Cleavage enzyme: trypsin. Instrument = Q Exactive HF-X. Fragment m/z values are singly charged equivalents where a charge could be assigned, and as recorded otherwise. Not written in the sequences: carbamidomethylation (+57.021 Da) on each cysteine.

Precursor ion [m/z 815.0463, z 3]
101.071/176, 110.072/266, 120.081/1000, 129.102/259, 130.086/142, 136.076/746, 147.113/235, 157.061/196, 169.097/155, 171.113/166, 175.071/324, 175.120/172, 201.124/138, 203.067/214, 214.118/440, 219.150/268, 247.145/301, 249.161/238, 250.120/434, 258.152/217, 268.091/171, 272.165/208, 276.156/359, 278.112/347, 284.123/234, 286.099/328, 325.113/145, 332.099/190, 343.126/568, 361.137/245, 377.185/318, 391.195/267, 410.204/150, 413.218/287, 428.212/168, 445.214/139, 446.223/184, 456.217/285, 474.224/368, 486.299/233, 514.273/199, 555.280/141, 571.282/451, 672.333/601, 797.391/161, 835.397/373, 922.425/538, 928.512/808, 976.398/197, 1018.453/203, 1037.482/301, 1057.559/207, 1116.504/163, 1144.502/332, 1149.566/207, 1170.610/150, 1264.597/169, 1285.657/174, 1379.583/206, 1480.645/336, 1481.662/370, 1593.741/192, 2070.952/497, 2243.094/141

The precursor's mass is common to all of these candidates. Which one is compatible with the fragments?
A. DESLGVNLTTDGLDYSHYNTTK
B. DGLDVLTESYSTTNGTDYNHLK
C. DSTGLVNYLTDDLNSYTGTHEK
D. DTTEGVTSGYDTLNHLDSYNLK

C; DSTGLVNYLTDDLNSYTGTHEK. The b and y ion matches total 2 for A, 2 for B, 15 for C and 1 for D.

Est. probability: 0.99
Fragment annotation:
y1 +K: 147.113
y2 +E: 276.156
y3 +H: 413.218
y5 +GT: 571.282
y6 +T: 672.333
y7 +Y: 835.397
y8 +S: 922.425
y10 +LN: 1149.566
y11 +D: 1264.597
y12 +D: 1379.583
y13 +T: 1480.645
y14 +L: 1593.741
b2 +DS: 203.067
b4 +TG: 361.137
b5 +L: 474.224
y1-H2O: 129.102
y1-NH3: 130.086
y9-H2O: 1018.453
b3-H2O: 286.099
b4-H2O: 343.126
b5-H2O: 456.217
b6-H2O: 555.280
a2: 175.071
a5: 446.223
GL internal: 171.113
VN internal: 214.118
NY-CO internal: 250.120
NY internal: 278.112
VNY internal: 377.185
NYL internal: 391.195
immonium H: 110.072
immonium Y: 136.076